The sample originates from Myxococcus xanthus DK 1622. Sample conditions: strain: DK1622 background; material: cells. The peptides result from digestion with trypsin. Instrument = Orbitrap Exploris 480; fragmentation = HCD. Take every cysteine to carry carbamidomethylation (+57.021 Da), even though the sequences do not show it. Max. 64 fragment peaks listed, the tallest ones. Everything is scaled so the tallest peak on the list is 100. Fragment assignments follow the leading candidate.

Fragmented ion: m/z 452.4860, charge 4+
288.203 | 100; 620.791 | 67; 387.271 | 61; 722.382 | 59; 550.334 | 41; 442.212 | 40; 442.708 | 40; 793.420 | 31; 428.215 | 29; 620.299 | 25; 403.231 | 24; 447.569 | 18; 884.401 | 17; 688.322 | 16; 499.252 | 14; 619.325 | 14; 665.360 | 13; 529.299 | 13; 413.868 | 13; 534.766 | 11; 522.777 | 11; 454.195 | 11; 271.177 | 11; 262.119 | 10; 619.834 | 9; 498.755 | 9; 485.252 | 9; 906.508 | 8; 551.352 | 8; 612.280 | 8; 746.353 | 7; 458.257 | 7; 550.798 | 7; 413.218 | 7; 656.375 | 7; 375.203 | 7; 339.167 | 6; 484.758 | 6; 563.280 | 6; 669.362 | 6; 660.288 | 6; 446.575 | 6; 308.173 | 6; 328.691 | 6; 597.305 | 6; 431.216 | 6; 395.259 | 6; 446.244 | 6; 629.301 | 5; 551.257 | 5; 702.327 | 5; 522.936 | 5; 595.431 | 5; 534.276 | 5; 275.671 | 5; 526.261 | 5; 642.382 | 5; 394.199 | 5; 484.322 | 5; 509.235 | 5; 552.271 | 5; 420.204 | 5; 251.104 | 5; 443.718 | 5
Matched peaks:
288.203  y2+
387.271  y3+
550.334  y4+
275.671  y4++
665.360  y5+
722.382  y6+
793.420  y7+
906.508  y8+
550.798  y10++
619.325  y11++
413.218  y11+++
446.244  y12+++
629.301  b12++
271.177  y2-NH3+
339.167  b3-NH3+
454.195  b4-NH3+
746.353  b7-H2O+
884.401  b8-NH3+
442.212  b8-H2O++
442.708  b8-NH3++
498.755  b9-H2O++
534.276  b10-H2O++
534.766  b10-NH3++
563.280  b11-NH3++
620.299  b12-H2O++
620.791  b12-NH3++
702.327  b13-NH3++
308.173  internal GHL
431.216  internal VHGH
446.575  y12+++ 13C
Hits:
* QINDVHGHLAGDYVLR | 99%
Modified residues: none; Molecular formula: C79H123N25O24; Monoisotopic mass: 1805.9173 Da; Intensity explained: 68%; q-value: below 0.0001; Protein: diguanylate cyclase (MXAN_1525, Q1DC46); Measured neutral mass: 1805.915 Da; Order not fixed by the main ion series: Q1-D4, G7-H8, L15-R16